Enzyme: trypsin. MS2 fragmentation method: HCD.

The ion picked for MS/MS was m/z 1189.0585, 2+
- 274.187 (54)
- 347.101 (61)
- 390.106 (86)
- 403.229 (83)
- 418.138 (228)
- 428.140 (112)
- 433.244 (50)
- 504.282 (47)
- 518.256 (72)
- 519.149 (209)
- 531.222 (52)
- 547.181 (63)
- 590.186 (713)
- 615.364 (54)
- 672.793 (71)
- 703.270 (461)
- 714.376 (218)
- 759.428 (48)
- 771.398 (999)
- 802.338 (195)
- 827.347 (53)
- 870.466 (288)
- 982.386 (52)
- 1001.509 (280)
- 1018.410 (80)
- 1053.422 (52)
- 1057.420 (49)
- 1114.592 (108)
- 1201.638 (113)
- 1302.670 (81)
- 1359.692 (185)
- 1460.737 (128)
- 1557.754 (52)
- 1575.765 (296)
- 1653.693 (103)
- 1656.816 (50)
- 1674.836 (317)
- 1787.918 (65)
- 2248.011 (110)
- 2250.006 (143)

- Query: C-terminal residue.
  Arginine [R].

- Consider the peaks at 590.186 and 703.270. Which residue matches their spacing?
  Delta = 113.084; match: leucine or isoleucine (L/I) (residue mass 113.084).

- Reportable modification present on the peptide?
  Yes, record carbamylation on the N-terminus and carbamidomethylation on C3.

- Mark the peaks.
  - 274.19: y2
- 403.23: y3
- 518.26: y4
- 714.38: y6
- 771.40: y7
- 870.47: y8
- 1001.51: y9
- 1114.59: y10
- 1302.67: y12
- 1359.69: y13
- 1460.74: y14
- 1575.77: y15
- 1674.84: y16
- 1787.92: y17
- 390.11: b3
- 519.15: b4
- 590.19: b5
- 703.27: b6
- 802.34: b7
- 1018.41: b9
- 1557.75: y15-H2O
- 1656.82: y16-H2O
- 1057.42: b10-H2O
- 347.10: internal-GC[Carbamidomethyl]E
- 418.14: internal-GC[Carbamidomethyl]EA

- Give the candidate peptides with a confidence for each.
  - [Carbamyl]-EGC[Carbamidomethyl]EAIVDTGTSLMVGPVDEVR, probability 0.99

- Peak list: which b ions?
  b3, b4, b5, b6, b7 and b9.

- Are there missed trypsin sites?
  No site was missed.

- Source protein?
  Cathepsin D (CTSD, P07339), residues 288 to 309.